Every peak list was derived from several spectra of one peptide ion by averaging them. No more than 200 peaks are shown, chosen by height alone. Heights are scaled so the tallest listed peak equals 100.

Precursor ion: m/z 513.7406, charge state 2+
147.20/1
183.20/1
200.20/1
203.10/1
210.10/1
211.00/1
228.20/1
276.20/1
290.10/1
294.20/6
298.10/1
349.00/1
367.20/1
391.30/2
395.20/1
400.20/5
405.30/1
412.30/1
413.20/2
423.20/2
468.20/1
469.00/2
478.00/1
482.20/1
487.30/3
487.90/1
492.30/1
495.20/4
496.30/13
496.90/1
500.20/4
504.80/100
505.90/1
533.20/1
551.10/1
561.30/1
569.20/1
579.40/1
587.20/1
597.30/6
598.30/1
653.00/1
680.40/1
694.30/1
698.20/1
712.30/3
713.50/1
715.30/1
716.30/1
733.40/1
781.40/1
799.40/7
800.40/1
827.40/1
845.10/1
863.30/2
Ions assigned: y2 294.20, y7-18^2 391.30, y7^2 400.20, b4-17 413.20, b5-17 500.20, p-18^2 504.80, y5 597.30, y5 iso1 598.30, y6 712.30, y7 799.40, y7 iso1 800.40, b8-17 863.30
Interpretation: QVSDSSEFK
Match confidence: firm
Next best: -
Mods: none | Theoretical neutral mass: 1025.4666 Da | Protein's organism: Schizosaccharomyces pombe | Order taken from the database: Q1-V2, S5-E7, F8-K9

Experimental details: The sample is from Schizosaccharomyces pombe. Peptides were fragmented with CID. Fragments were measured at unit resolution, so match them within 0.5 m/z.